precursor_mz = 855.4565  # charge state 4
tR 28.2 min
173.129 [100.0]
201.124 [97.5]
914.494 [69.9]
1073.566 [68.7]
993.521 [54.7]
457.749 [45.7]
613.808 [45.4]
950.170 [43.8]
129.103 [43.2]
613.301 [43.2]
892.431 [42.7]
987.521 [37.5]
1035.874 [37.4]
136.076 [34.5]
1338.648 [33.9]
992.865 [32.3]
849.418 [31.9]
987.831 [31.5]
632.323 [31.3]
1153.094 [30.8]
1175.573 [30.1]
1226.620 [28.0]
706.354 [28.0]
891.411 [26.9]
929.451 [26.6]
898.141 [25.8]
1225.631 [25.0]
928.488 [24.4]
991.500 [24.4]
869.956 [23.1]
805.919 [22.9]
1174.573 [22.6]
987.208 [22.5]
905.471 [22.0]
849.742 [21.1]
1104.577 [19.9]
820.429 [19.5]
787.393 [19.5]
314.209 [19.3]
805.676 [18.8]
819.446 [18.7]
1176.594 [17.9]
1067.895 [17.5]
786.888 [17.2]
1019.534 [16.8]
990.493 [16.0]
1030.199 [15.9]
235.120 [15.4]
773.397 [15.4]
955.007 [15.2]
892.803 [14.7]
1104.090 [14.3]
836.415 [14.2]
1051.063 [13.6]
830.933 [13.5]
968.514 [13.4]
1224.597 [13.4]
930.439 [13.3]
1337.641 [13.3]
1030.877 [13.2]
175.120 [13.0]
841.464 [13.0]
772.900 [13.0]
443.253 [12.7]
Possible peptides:
#1 TVLEQGVQDGGKGIQVAGLTFKYDPGKPTMQR 0.90
Formula: C150H244N42O47S
Calculated monoisotopic mass: 3417.7715 Da
Precursor mass error: +7.4 ppm
Explained intensity: 43%
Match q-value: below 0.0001
Protein match: Bacterial capsule synthesis protein PGA_cap YfkN (DEACI_0585, A0A8S0WNU7)
Protein positions: 434-465
Organism: Acididesulfobacillus acetoxydans
Observed mass: 3417.797 Da
Stretches of unproven order: T1-V2, G6-V7, Q8-K12, G13-Q15, G18-D24, P25-K27, P28-Q31
Identified fragments:
173.129: a2
201.124: b2
914.494: y8
1073.566: y30 3+
457.749: y8 2+
950.170: y27 3+
1035.874: y29 3+
136.076: immonium Y
992.865: y28 3+
632.323: y5
1175.573: y10-H2O isotope
898.141: y25 3+
869.956: y15 2+
1174.573: y10-H2O
905.471: y16 2+
314.209: b3
955.007: y17 2+
1104.090: y20 2+
175.120: y1
443.253: b4

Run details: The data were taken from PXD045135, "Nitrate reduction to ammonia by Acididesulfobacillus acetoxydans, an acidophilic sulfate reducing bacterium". Sample origin: Acididesulfobacillus acetoxydans. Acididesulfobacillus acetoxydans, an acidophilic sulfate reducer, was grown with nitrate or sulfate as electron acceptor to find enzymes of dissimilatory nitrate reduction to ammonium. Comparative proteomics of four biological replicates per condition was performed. Sample details: strain: DSM 29876; material: cells; medium: anoxic basal medium with glycerol and yeast extract; time: mid-exponential phase; treatment: sulfate as electron acceptor (20 mM sulfate). The sample was digested using trypsin. These are HCD spectra acquired on Orbitrap Exploris 480.